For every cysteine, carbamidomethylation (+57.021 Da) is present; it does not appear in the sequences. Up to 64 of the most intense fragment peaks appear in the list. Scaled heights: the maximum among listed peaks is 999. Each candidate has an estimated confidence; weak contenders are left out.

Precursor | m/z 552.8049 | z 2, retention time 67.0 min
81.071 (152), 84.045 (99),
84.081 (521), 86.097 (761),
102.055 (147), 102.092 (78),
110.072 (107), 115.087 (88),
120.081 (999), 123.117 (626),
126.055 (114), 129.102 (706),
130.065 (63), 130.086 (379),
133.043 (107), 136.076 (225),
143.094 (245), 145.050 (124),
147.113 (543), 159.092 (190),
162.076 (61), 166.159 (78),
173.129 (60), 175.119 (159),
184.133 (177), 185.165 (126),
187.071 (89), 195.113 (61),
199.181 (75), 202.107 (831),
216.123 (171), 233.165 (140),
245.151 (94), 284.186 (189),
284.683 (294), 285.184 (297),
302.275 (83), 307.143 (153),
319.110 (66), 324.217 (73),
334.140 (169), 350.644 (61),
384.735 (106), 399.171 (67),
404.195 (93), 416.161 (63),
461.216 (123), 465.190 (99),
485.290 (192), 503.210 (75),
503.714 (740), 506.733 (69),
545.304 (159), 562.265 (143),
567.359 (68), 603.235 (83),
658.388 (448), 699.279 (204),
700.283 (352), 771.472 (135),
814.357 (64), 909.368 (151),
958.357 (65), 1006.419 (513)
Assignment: ADFILEQIR - 0.99
Elemental formula: C50H81N13O15; Error: -2.0 ppm; Bonds covered: 5 of 8; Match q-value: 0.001; From protein: PCI domain-containing protein (Esi_0013_0142, D8LEC4); Protein positions: 174-182; Order taken from the database: A1-D2, E6-I8
Interpreted peaks: 84.045 imm. E-H2O, 86.097 imm. L/I, 102.055 imm. E, 120.081 imm. F, 175.119 y1, 187.071 b2, 334.140 b3, 545.304 y4, 658.388 y5, 771.472 y6

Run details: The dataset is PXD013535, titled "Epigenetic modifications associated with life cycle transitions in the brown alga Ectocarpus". The origin of the sample is Ectocarpus siliculosus. Recorded for this sample: strain: Ec32; material: histones from isolated nuclei; extract: acid-extracted histones, SDS-PAGE gel band, protease digest. The proteins had been digested by trypsin. Acquisition: HCD on Q Exactive HF-X.